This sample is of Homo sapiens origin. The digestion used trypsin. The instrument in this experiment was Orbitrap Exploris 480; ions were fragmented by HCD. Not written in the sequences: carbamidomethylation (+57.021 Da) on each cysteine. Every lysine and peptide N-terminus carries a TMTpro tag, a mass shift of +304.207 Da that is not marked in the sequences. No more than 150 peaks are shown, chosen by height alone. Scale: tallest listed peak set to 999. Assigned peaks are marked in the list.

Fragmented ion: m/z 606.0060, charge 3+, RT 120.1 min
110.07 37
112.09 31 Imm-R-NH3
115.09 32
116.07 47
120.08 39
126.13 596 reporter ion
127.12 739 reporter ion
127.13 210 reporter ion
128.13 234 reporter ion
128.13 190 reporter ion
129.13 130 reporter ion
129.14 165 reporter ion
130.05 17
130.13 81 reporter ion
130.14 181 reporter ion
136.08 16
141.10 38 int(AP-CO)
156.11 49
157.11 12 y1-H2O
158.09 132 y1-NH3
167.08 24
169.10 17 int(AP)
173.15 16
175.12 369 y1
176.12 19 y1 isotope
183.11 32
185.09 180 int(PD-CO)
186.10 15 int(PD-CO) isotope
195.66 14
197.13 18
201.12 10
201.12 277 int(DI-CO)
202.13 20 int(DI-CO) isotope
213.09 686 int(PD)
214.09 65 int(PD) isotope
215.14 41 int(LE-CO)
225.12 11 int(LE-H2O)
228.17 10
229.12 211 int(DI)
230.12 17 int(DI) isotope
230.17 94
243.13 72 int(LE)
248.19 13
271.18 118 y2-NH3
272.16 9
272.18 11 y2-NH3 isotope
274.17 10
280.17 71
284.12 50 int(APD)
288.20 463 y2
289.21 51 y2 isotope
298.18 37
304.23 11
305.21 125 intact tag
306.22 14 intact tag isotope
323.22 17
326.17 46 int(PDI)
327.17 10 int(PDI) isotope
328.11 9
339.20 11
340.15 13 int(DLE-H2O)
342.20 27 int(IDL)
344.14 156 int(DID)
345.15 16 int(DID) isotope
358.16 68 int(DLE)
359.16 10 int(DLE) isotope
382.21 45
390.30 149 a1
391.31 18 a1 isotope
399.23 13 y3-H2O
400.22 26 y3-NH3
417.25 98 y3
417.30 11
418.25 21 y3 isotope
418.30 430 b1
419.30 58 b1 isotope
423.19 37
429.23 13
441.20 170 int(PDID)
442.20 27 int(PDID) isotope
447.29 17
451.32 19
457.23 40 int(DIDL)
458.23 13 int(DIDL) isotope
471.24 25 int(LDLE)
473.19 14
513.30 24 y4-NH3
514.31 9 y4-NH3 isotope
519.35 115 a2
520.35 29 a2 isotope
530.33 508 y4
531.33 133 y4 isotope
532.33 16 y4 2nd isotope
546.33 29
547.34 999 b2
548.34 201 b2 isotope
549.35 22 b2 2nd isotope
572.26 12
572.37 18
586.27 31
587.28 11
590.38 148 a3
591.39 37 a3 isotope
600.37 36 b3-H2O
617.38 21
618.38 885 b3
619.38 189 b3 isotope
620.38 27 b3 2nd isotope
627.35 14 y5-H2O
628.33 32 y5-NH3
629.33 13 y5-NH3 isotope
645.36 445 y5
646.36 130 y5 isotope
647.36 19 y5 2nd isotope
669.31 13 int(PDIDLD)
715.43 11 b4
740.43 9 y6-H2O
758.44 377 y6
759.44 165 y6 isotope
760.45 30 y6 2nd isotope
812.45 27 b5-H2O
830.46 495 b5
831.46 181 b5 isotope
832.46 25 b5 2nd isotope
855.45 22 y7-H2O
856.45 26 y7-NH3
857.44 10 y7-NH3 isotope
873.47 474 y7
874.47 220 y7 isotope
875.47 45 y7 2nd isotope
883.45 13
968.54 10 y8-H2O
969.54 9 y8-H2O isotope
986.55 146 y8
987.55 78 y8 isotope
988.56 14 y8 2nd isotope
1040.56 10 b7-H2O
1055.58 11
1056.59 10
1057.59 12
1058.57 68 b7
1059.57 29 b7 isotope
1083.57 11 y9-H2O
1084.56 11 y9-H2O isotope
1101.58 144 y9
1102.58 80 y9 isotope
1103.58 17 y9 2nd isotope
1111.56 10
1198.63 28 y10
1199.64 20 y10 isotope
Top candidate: LEAPDIDLDLELR - almost certain
Mods: only the fixed ones | Formula: C74[13C]7H135N17[15N]2O27 | Error: +0.6 ppm